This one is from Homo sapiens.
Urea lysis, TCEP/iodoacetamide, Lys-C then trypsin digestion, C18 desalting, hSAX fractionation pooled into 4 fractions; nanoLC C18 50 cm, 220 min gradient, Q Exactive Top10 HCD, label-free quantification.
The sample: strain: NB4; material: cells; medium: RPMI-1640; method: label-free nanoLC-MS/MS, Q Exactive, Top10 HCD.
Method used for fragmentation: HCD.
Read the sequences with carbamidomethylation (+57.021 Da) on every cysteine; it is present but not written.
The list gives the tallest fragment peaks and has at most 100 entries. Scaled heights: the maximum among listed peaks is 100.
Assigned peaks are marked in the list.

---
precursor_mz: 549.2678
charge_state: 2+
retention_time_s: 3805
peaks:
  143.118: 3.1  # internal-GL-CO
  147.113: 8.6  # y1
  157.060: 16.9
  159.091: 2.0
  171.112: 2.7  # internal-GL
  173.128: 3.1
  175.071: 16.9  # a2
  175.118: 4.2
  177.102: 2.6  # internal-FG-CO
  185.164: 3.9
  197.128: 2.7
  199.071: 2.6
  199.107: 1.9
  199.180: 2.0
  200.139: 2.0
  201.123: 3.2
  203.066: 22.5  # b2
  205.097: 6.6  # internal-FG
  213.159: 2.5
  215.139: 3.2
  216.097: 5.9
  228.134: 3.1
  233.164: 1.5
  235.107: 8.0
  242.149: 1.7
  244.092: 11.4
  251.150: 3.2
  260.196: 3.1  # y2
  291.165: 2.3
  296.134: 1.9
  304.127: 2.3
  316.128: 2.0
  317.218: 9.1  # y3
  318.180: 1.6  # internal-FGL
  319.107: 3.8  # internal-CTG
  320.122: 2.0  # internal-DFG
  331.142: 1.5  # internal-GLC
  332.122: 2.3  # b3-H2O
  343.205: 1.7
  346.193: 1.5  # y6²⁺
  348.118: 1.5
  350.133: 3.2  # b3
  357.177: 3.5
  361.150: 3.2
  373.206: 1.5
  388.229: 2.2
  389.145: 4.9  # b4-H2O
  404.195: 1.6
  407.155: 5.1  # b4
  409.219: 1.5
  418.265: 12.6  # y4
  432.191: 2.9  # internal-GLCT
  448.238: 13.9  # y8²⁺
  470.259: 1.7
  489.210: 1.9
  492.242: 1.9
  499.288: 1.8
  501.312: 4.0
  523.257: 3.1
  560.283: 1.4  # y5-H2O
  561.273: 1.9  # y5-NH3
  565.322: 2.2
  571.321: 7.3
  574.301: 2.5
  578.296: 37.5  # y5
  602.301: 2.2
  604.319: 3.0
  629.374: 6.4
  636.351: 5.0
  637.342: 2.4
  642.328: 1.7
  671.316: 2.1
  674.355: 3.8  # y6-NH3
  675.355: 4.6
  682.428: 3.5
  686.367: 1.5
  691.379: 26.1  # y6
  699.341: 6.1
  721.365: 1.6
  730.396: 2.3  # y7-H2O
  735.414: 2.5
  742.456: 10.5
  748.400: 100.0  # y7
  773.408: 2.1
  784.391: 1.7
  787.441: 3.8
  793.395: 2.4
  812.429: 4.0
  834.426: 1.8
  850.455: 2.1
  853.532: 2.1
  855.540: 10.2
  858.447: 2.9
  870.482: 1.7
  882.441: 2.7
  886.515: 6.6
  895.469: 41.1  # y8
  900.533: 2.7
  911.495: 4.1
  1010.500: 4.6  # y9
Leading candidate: SDFGLCTGLK
Posterior probability: 99%
Mods: only the fixed ones | Calculated monoisotopic mass: 1096.5223 Da | Error: -1.1 ppm | Matched intensity: 59% | Neutral mass: 1096.521 Da